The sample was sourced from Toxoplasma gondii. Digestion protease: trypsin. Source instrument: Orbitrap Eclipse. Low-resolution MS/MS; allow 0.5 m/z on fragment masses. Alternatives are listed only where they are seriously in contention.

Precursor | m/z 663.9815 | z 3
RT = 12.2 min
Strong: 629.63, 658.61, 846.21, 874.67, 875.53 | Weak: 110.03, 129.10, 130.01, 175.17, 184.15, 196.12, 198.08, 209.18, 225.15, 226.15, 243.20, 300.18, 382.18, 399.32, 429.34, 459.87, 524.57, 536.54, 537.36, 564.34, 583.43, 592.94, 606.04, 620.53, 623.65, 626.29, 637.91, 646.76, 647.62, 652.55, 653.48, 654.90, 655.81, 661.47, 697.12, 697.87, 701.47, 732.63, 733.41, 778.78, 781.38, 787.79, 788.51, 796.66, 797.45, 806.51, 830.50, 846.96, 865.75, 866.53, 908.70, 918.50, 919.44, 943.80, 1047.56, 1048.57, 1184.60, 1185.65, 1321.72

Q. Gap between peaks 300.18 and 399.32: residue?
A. The spacing of 99.14 matches valine (V), whose residue mass is 99.07.

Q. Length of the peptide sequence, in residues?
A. 17 residues long.

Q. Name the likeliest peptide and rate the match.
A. NKGVQAAHHEHEFQSDR - 0.99

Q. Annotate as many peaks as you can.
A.
- H immonium, 110.03
- y1, 175.17
- b2-H2O, 225.15
- b2-NH3, 226.15
- b2, 243.20
- b3, 300.18
- b4, 399.32
- y7^2+, 459.87
- y9^2+, 592.94
- y16^3+, 626.29
- y10^2+, 661.47
- y11^2+, 697.12
- y12^2+, 732.63
- y6, 781.38
- b8-H2O, 788.51
- y13^2+, 796.66
- b8, 806.51
- y14^2+, 846.21
- y15-H2O^2+, 865.75
- y15^2+, 874.67
- b16^2+, 908.70
- y7, 918.50
- y7 iso1, 919.44
- y8, 1047.56
- y8 iso1, 1048.57
- y9, 1184.60
- y9 iso1, 1185.65